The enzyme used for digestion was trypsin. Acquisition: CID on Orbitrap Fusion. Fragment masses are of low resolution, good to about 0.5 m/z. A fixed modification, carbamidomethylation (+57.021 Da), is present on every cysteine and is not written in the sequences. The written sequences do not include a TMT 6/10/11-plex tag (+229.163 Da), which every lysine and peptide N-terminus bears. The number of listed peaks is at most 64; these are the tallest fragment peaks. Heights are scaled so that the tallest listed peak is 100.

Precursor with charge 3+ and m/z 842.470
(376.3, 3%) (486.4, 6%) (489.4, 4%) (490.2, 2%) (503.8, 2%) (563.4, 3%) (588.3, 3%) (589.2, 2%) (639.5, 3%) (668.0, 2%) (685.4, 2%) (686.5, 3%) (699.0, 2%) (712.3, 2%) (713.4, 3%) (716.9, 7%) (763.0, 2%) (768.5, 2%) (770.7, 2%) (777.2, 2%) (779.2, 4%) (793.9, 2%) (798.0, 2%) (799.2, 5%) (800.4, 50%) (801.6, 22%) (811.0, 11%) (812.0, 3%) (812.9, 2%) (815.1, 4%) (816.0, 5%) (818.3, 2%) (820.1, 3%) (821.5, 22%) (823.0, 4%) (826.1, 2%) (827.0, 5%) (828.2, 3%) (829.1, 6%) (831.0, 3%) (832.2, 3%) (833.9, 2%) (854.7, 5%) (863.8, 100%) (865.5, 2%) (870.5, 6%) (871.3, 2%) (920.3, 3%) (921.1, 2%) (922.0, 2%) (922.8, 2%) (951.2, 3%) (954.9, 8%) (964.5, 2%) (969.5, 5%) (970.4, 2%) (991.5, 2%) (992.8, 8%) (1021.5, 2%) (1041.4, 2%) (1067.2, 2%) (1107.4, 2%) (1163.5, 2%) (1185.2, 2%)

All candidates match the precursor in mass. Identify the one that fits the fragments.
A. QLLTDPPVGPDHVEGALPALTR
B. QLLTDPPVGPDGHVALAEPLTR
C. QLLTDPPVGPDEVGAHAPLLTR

Final answer: B, QLLTDPPVGPDGHVALAEPLTR.

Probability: 0.99
Peak identities:
- 486.4: y4
- 685.4: b4
- 686.5: y6
- 716.9: y14++
- 800.4: b5
- 801.6: b5 isotope
- 815.1: y16++
- 863.8: b15++ or y17++
- 870.5: y8
- 871.3: y8 isotope
- 969.5: y9
- 970.4: y9 isotope